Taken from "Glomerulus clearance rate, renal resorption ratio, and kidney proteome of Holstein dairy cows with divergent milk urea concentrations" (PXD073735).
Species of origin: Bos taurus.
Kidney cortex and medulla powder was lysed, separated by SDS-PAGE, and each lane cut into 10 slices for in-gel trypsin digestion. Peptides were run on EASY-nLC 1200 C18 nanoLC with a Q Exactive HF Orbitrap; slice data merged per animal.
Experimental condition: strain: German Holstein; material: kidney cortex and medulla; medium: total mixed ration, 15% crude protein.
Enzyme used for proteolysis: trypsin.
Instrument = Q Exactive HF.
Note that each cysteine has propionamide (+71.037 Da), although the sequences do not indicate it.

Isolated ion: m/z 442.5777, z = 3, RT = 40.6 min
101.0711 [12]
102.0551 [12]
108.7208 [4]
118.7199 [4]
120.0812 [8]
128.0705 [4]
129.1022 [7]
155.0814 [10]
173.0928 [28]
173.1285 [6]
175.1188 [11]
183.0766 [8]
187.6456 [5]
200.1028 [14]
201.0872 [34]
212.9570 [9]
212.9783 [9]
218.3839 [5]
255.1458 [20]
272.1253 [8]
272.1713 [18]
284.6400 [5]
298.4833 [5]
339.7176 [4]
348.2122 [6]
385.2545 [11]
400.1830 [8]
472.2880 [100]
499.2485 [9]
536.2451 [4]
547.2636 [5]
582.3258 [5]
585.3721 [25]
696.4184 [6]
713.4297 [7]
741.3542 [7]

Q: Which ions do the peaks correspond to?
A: 175.12 [y1 +R], 272.17 [y2 +P], 385.25 [y3 +L], 472.29 [y4 +S], 585.37 [y5 +I], 713.43 [y6 +Q], 201.09 [b2 +AE], 272.13 [b3 +A], 400.18 [b4 +Q], 499.25 [b5 +V], 741.35 [b7 +NQ], 255.15 [y2-17], 348.21 [y6-18(2+)], 183.08 [b2-18], 173.09 [a2], 200.10 [int(AQ)], 101.07 [Q immonium], 102.06 [E immonium]

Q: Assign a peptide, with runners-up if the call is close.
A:
1) AEAQVNQISLPR | very high, 99%

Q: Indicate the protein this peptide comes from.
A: COMM domain-containing protein 9 (COMMD9, Q2TBN5), residues 111 to 122.

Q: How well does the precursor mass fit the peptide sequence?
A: With a calculated m/z of 442.5772, the error comes to +1.0 ppm.

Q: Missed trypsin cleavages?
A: Missed cleavages: none.

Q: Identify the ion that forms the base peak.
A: The signal at m/z 472.2880 is annotated y4: the last 4 residues (SLPR), charge 1+.